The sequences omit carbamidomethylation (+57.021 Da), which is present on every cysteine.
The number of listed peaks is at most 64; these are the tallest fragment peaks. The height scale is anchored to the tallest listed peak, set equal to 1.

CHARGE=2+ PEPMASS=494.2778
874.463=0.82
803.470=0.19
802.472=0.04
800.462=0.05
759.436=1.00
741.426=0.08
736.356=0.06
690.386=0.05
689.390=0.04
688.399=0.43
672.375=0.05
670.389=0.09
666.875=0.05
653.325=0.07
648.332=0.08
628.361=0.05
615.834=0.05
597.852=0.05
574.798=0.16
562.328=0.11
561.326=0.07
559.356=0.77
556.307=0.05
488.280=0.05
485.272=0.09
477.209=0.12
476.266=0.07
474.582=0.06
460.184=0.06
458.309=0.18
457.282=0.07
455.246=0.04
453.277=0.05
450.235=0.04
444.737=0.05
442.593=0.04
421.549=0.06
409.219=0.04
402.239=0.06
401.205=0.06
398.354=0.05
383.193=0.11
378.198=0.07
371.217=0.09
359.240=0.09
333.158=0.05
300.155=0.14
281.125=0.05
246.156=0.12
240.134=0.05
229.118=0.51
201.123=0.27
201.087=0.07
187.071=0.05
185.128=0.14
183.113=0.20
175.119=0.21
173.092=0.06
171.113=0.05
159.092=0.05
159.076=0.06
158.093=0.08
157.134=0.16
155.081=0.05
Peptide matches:
1) LDAETVLAR	99%
Theoretical neutral mass: 986.5397 Da; Precursor error: +1.4 ppm; Cleavages seen: 8 of 8; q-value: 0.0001; Taxon: Toxoplasma gondii; Residues whose order the peaks leave open: none
Peak annotations:
874.463=0.82 = y8
803.470=0.19 = unknown
802.472=0.04 = unknown
800.462=0.05 = unknown
759.436=1.00 = y7
741.426=0.08 = y7-18
736.356=0.06 = unknown
690.386=0.05 = unknown
689.390=0.04 = unknown
688.399=0.43 = y6
672.375=0.05 = unknown
670.389=0.09 = y6-18
666.875=0.05 = unknown
653.325=0.07 = unknown
648.332=0.08 = unknown
628.361=0.05 = unknown
615.834=0.05 = unknown
597.852=0.05 = unknown
574.798=0.16 = unknown
562.328=0.11 = unknown
561.326=0.07 = unknown
559.356=0.77 = y5
556.307=0.05 = unknown
488.280=0.05 = unknown
485.272=0.09 = p-18(2+)
477.209=0.12 = unknown
476.266=0.07 = unknown
474.582=0.06 = unknown
460.184=0.06 = unknown
458.309=0.18 = y4
457.282=0.07 = unknown
455.246=0.04 = unknown
453.277=0.05 = unknown
450.235=0.04 = unknown
444.737=0.05 = unknown
442.593=0.04 = unknown
421.549=0.06 = unknown
409.219=0.04 = unknown
402.239=0.06 = unknown
401.205=0.06 = int AETV
398.354=0.05 = unknown
383.193=0.11 = unknown
378.198=0.07 = unknown
371.217=0.09 = y7-18(2+)
359.240=0.09 = y3
333.158=0.05 = unknown
300.155=0.14 = b3
281.125=0.05 = unknown
246.156=0.12 = y2
240.134=0.05 = unknown
229.118=0.51 = b2
201.123=0.27 = a2
201.087=0.07 = int AE
187.071=0.05 = int DA
185.128=0.14 = int LA
183.113=0.20 = unknown
175.119=0.21 = y1
173.092=0.06 = int AE-28
171.113=0.05 = unknown
159.092=0.05 = unknown
159.076=0.06 = int DA-28
158.093=0.08 = y1-17
157.134=0.16 = int LA-28
155.081=0.05 = unknown

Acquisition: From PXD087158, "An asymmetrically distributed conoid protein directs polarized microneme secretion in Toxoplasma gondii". Taxonomy: Toxoplasma gondii ME49. Experimental condition: extract: streptavidin enrichment of biotinylated proteins, in-gel tryptic digest. Proteins were digested with trypsin.